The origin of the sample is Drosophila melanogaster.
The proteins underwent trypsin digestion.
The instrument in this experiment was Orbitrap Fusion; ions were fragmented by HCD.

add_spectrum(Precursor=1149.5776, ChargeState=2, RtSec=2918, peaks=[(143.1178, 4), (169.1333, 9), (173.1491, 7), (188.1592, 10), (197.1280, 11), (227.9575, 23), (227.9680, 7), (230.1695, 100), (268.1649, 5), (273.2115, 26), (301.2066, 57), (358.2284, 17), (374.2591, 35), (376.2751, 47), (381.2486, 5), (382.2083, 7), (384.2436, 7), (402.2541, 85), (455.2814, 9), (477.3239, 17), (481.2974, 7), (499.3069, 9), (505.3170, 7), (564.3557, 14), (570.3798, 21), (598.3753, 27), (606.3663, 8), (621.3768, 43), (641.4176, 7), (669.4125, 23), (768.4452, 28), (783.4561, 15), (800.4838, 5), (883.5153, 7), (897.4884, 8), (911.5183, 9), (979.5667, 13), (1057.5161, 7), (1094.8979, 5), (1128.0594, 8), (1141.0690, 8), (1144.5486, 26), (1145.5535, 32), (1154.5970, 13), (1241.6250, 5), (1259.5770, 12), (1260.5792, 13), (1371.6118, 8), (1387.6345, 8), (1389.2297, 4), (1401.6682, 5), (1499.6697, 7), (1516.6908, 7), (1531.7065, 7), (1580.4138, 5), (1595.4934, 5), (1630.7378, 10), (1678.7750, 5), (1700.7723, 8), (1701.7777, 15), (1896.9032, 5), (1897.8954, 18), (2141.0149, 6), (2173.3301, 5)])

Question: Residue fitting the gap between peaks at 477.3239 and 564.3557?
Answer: It works out to 87.0318, which fits serine (S) (residue mass 87.0320).

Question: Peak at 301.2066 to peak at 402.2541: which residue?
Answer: The difference is 101.0475, which corresponds to threonine (T), residue mass 101.0477.

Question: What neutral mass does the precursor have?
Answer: By the relation M = (m/z − 1.00728) × 2, M is 2297.141 Da.

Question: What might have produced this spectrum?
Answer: [+229.1629]-ATPVANQQDSC[+57.0215]EFGSTK[+229.1629] - 0.99

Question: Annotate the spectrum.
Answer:
230.1695	intact tag
402.2541	b2
301.2066	b1
376.2751	y1
621.3768	y4
374.2591	a2
1145.5535	y8 iso1
768.4452	y5
598.3753	b4
1144.5486	y8
273.2115	a1
669.4125	b5
570.3798	a4
477.3239	y2
1701.7777	y13 iso1
783.4561	b6
564.3557	y3
1260.5792	y9 iso1
1154.5970	b9
1259.5770	y9
197.1280	PV internal
169.1333	PV-CO internal
499.3069	b3
911.5183	b7
897.4884	y6
1141.0690	precursor-NH3 2+
1387.6345	y10
1700.7723	y13
382.2083	PVAN internal
384.2436	b2-H2O
883.5153	a7
641.4176	a5
1057.5161	y7
481.2974	b3-H2O
1401.6682	b11
1896.9032	y15
268.1649	PVA internal
1241.6250	b10

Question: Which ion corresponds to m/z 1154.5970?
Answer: mz=1154.5970; ion=b9; description=the first 9 residues (ATPVANQQD), charge 1+

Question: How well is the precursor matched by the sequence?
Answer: Error in ppm: +1.9 (calculated m/z 1149.5755).

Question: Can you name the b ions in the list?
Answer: b1, b2, b3, b4, b5, b6, b7, b9, b10 and b11.

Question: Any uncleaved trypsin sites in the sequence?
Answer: No, none.